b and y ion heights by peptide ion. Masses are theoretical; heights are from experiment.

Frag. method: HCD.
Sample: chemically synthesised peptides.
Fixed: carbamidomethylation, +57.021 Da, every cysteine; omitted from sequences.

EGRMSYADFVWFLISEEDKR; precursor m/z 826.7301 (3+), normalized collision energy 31
peak 175.119 / 32 (y1+),
peak 303.214 / 88 (y2+),
peak 343.172 / 5 (b3+),
peak 382.183 / 7 (y6++),
peak 418.241 / 9 (y3+),
peak 438.725 / 9 (y7++),
peak 455.690 / 13 (b8++),
peak 495.267 / 7 (y8++),
peak 529.224 / 20 (b9++),
peak 547.283 / 13 (y4+),
peak 568.801 / 12 (y9++),
peak 578.758 / 15 (b10++),
peak 661.841 / 9 (y10++),
peak 671.798 / 27 (b11++),
peak 676.326 / 19 (y5+),
peak 724.308 / 5 (b6+),
peak 745.332 / 17 (b12++),
peak 763.358 / 97 (y6+),
peak 795.345 / 5 (b7+),
peak 876.442 / 100 (y7+),
peak 910.372 / 72 (b8+),
peak 989.526 / 67 (y8+),
peak 1057.441 / 56 (b9+),
peak 1136.595 / 64 (y9+),
peak 1156.509 / 100 (b10+),
peak 1322.674 / 28 (y10+),
peak 1342.589 / 22 (b11+),
peak 1489.657 / 7 (b12+)

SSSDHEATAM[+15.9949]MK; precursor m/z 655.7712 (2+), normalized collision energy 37
peak 147.113 / 100 (y1+),
peak 175.071 / 33 (b2+),
peak 278.153 / 90 (y2+),
peak 425.189 / 24 (y3+),
peak 443.680 / 16 (b9++),
peak 467.710 / 39 (y8++),
peak 514.189 / 65 (b5+),
peak 568.739 / 16 (y10++),
peak 597.273 / 22 (y5+),
peak 612.255 / 15 (y11++),
peak 643.232 / 100 (b6+),
peak 668.311 / 45 (y6+),
peak 714.269 / 54 (b7+),
peak 815.317 / 38 (b8+),
peak 886.354 / 57 (b9+),
peak 934.412 / 15 (y8+),
peak 1033.389 / 33 (b10+)

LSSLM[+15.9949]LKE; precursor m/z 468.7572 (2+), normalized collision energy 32
peak 148.060 / 22 (y1+),
peak 201.123 / 44 (b2+),
peak 276.155 / 42 (y2+),
peak 288.155 / 10 (b3+),
peak 389.239 / 28 (y3+),
peak 536.275 / 33 (y4+),
peak 548.275 / 17 (b5+),
peak 649.359 / 18 (y5+),
peak 736.391 / 67 (y6+),
peak 823.423 / 100 (y7+)

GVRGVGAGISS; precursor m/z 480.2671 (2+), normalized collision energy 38
peak 106.050 / 16 (y1+),
peak 193.082 / 45 (y2+),
peak 313.198 / 6 (b3+),
peak 427.746 / 2 (b10++),
peak 469.288 / 3 (b5+),
peak 526.310 / 5 (b6+),
peak 597.347 / 10 (b7+),
peak 654.368 / 100 (b8+),
peak 767.452 / 17 (b9+),
peak 854.484 / 1 (b10+)

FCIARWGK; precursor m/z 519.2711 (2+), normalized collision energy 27
peak 147.113 / 35 (y1+),
peak 204.134 / 8 (y2+),
peak 308.106 / 54 (b2+),
peak 365.722 / 5 (y6++),
peak 390.214 / 7 (y3+),
peak 421.190 / 4 (b3+),
peak 445.737 / 38 (y7++),
peak 492.228 / 5 (b4+),
peak 546.315 / 11 (y4+),
peak 617.352 / 56 (y5+),
peak 648.329 / 10 (b5+),
peak 730.436 / 100 (y6+),
peak 834.408 / 9 (b6+),
peak 890.466 / 21 (y7+),
peak 891.429 / 22 (b7+)

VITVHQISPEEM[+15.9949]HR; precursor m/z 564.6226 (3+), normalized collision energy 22
peak 213.160 / 16 (b2+),
peak 314.207 / 3 (b3+),
peak 396.242 / 1 (b7++),
peak 407.679 / 23 (y6++),
peak 439.758 / 10 (b8++),
peak 451.195 / 7 (y7++),
peak 571.767 / 2 (y9++),
peak 588.256 / 2 (y4+),
peak 640.296 / 19 (y10++),
peak 678.393 / 3 (b6+),
peak 689.830 / 8 (y11++),
peak 740.354 / 100 (y12++),
peak 791.477 / 3 (b7+),
peak 796.896 / 11 (y13++),
peak 814.351 / 19 (y6+),
peak 878.509 / 8 (b8+),
peak 901.383 / 6 (y7+)

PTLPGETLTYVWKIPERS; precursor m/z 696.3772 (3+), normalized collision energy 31
peak 199.108 / 58 (b2+),
peak 262.151 / 6 (y2+),
peak 312.192 / 12 (b3+),
peak 365.216 / 6 (y6++),
peak 458.256 / 8 (y7++),
peak 488.246 / 100 (y4+),
peak 507.790 / 4 (y8++),
peak 589.322 / 4 (y9++),
peak 601.330 / 50 (y5+),
peak 639.846 / 4 (y10++),
peak 696.388 / 40 (y11++),
peak 729.425 / 32 (y6+),
peak 809.440 / 4 (b8+),
peak 910.488 / 4 (b9+),
peak 915.505 / 44 (y7+),
peak 945.012 / 12 (y16++),
peak 1014.573 / 16 (y8+),
peak 1073.551 / 2 (b10+),
peak 1172.620 / 2 (b11+),
peak 1177.636 / 12 (y9+),
peak 1278.684 / 10 (y10+),
peak 1391.768 / 2 (y11+)

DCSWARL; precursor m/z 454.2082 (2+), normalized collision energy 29
peak 132.102 / 6 (y1+),
peak 276.065 / 29 (b2+),
peak 288.203 / 9 (y2+),
peak 359.240 / 29 (y3+),
peak 363.097 / 5 (b3+),
peak 388.661 / 1 (b6++),
peak 396.695 / 7 (y6++),
peak 545.319 / 38 (y4+),
peak 632.352 / 100 (y5+)

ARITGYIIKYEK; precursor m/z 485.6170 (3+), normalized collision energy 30
peak 147.113 / 13 (y1+),
peak 276.155 / 8 (y2+),
peak 331.685 / 5 (b6++),
peak 340.703 / 13 (y5++),
peak 397.245 / 9 (y6++),
peak 439.219 / 30 (y3+),
peak 442.277 / 4 (b4+),
peak 478.776 / 2 (y7++),
peak 499.299 / 33 (b5+),
peak 567.314 / 38 (y4+),
peak 590.348 / 4 (b10++),
peak 654.869 / 11 (b11++),
peak 662.362 / 100 (b6+),
peak 680.398 / 50 (y5+),
peak 775.446 / 48 (b7+),
peak 793.482 / 12 (y6+),
peak 888.530 / 15 (b8+),
peak 1016.625 / 3 (b9+)

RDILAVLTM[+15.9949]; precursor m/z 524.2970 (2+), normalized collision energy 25
peak 166.053 / 64 (y1+),
peak 267.101 / 100 (y2+),
peak 334.708 / 3 (b6++),
peak 380.185 / 32 (y3+),
peak 385.219 / 1 (b3+),
peak 391.250 / 6 (b7++),
peak 441.774 / 9 (b8++),
peak 479.253 / 6 (y4+),
peak 498.303 / 6 (b4+),
peak 550.291 / 2 (y5+),
peak 569.341 / 16 (b5+),
peak 668.409 / 51 (b6+),
peak 781.493 / 65 (b7+),
peak 882.541 / 28 (b8+)

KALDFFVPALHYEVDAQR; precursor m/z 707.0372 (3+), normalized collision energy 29
peak 175.119 / 9 (y1+),
peak 200.139 / 12 (b2+),
peak 313.223 / 9 (b3+),
peak 374.215 / 31 (y3+),
peak 411.231 / 3 (b7++),
peak 428.250 / 19 (b4+),
peak 489.242 / 9 (y4+),
peak 509.241 / 59 (y8++),
peak 565.783 / 9 (y9++),
peak 575.319 / 9 (b5+),
peak 588.310 / 16 (y5+),
peak 620.348 / 28 (b11++),
peak 649.828 / 100 (y11++),
peak 699.362 / 25 (y12++),
peak 701.880 / 6 (b12++),
peak 717.353 / 41 (y6+),
peak 722.387 / 12 (b6+),
peak 766.401 / 9 (b13++),
peak 772.896 / 16 (y13++),
peak 821.456 / 25 (b7+),
peak 846.431 / 25 (y14++),
peak 873.448 / 9 (b15++),
peak 880.416 / 69 (y7+),
peak 903.944 / 19 (y15++),
peak 960.486 / 19 (y16++),
peak 989.545 / 12 (b9+),
peak 996.005 / 16 (y17++),
peak 1017.475 / 22 (y8+),
peak 1102.630 / 25 (b10+),
peak 1130.559 / 6 (y9+),
peak 1298.649 / 34 (y11+)

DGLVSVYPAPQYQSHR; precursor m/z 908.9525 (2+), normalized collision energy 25
peak 175.119 / 2 (y1+),
peak 286.140 / 17 (b3+),
peak 312.178 / 1 (y2+),
peak 385.208 / 8 (b4+),
peak 399.210 / 2 (y3+),
peak 472.240 / 6 (b5+),
peak 542.270 / 9 (y9++),
peak 571.309 / 8 (b6+),
peak 623.802 / 18 (y10++),
peak 673.336 / 3 (y11++),
peak 690.332 / 1 (y5+),
peak 716.852 / 11 (y12++),
peak 734.372 / 8 (b7+),
peak 766.386 / 6 (y13++),
peak 851.439 / 6 (y15++),
peak 902.462 / 2 (b9+),
peak 915.443 / 17 (y7+),
peak 986.480 / 5 (y8+),
peak 1083.533 / 100 (y9+),
peak 1246.596 / 49 (y10+),
peak 1345.665 / 7 (y11+),
peak 1432.697 / 16 (y12+),
peak 1531.765 / 1 (y13+)